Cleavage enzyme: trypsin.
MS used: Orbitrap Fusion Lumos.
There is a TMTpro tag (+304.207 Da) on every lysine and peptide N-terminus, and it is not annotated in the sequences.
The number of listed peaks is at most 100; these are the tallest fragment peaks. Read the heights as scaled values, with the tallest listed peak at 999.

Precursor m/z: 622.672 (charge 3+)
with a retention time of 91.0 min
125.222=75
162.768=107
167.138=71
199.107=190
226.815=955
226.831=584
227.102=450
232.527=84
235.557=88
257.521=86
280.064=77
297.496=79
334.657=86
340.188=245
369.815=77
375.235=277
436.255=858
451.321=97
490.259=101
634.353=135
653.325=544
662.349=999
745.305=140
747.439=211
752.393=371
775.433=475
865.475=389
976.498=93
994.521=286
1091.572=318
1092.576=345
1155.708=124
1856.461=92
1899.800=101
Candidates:
1) MPELPELVYDSLR, 0.70
2) MPEIPELVYDSLR, 0.25
Matched peaks for the leading candidate: 662.349 = b3; 436.255 = b1; 653.325 = y5; 775.433 = b4; 227.102 = PE internal; 865.475 = y7; 752.393 = y6; 1092.576 = y9 iso1; 1091.572 = y9; 994.521 = y8; 375.235 = y3; 340.188 = PEL internal; 747.439 = a4; 199.107 = PE-CO internal; 634.353 = a3; 490.259 = y4